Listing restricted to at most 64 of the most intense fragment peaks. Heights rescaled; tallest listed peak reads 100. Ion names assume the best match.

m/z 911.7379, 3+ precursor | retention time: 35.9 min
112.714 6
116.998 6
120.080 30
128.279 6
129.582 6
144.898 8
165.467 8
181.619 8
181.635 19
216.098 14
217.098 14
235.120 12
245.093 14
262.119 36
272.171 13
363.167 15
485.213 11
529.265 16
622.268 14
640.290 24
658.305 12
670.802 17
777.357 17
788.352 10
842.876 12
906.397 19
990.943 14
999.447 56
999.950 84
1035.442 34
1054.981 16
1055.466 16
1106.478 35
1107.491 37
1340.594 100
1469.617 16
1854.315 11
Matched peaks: {"y2 +PR": 272.171, "y7": 777.357, "y8 +E": 906.397, "y9 +E": 1035.442, "y10 +A": 1106.478, "y11²⁺ +H": 622.268, "y12 +P": 1340.594, "y12²⁺": 670.802, "y15²⁺ +SKE": 842.876, "y18²⁺ +PSE": 999.447, "b2 +FN": 262.119, "b3 +T": 363.167, "y18-NH3²⁺": 990.943, "b2-NH3": 245.093, "internal NT": 216.098, "internal PH": 235.120, "internal PSESK": 529.265, "internal PSESKE": 658.305, "immonium F": 120.080, "y18²⁺+i": 999.950, "y10+i": 1107.491}
Best candidate: FNTSASQPSESKEPHAEESSEAMPR
ID confidence: very high, 99%
PTMs: none | Elemental formula: C112H173N33O45S | Calculated mass: 2732.1984 Da | Share of listed intensity explained: 76% | Cleavages seen: 11 of 24 | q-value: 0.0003 | Organism: Arabidopsis thaliana | Precursor neutral mass: 2732.192 Da

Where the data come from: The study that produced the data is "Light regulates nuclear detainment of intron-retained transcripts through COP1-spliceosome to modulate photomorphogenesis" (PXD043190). The sample was obtained from Arabidopsis thaliana. Sample conditions: genotype: DCS3 overexpression (HA tag); treatment: immunoprecipitation bait DCS3 (HA tag). The sample was digested using trypsin. Which instrument and fragmentation? Orbitrap Fusion and HCD.